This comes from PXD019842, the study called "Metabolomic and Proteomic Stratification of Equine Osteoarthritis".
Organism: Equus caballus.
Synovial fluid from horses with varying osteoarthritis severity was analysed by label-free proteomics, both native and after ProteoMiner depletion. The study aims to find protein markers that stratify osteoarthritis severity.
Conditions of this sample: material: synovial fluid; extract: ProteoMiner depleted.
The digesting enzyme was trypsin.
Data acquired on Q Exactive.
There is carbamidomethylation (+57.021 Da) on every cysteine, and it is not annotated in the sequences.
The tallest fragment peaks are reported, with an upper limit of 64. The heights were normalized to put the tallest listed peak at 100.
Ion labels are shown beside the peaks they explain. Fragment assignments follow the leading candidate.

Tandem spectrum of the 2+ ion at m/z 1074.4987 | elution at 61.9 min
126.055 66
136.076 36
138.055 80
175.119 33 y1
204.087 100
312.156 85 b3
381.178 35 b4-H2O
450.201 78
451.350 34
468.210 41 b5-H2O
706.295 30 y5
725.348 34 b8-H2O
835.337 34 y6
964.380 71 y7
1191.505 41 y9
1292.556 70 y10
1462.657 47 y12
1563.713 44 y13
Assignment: [Gln->pyro-Glu]-QLSSSVTGLTNIEEENCQR - confident
Monoisotopic mass: 2146.9801 Da
Error: +1.3 ppm
Share of listed intensity explained: 59%
Species: Equus caballus